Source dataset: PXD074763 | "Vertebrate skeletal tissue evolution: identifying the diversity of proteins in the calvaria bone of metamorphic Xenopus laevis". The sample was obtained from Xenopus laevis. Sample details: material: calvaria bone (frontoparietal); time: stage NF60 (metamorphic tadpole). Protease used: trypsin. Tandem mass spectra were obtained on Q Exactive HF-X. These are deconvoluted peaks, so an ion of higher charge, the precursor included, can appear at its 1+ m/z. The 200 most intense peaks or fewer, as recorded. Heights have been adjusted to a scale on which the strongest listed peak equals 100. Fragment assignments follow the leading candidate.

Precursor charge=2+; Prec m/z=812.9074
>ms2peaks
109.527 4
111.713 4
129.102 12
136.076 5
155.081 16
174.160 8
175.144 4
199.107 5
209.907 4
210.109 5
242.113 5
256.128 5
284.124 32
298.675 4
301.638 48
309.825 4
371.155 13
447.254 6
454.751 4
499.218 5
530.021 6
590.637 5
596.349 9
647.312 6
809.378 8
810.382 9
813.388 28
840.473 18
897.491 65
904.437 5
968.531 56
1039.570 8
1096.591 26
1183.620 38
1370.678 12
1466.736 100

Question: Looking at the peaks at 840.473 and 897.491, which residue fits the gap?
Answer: For a gap of 57.018, the match is glycine (G), with residue mass 57.021.

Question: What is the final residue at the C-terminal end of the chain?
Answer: It is arginine (R).

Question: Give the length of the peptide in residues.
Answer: 18 amino acid residues.

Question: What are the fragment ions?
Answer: {"596.349": "y6", "840.473": "y8", "897.491": "y9", "968.531": "y10", "1039.570": "y11", "1096.591": "y12", "1183.620": "y13", "1466.736": "y16", "256.128": "b3", "155.081": "internal PG", "199.107": "internal TP", "284.124": "internal PGE", "371.155": "internal PGES"}

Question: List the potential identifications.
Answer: GTPGESGAAGPFGPLGPR, probability 99%